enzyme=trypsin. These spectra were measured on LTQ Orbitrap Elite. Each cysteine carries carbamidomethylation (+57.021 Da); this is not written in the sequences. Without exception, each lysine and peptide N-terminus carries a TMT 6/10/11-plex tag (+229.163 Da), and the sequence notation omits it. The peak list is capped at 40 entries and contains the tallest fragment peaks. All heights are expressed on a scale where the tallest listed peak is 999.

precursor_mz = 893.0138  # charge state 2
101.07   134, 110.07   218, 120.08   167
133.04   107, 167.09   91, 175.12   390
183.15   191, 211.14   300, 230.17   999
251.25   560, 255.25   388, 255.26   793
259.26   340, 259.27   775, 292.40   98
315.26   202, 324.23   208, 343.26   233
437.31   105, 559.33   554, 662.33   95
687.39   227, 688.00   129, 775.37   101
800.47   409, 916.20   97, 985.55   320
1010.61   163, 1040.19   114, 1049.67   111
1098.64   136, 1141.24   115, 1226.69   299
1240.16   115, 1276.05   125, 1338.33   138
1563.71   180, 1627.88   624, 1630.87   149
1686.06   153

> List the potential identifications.
LTDQLPLIIVCDR
Estimated probability: 99%
Alternatives: -

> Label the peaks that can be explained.
immonium Q	101.07
immonium C(cam)	133.04
y1	175.12
tag ion	230.17
a1	315.26
LPL internal	324.23
b1	343.26
LPLI internal	437.31
b3	559.33
y5	662.33
b4	687.39
b5	800.47
y8	985.55
b7	1010.61
y9	1098.64
y10	1226.69

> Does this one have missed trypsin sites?
No missed cleavages.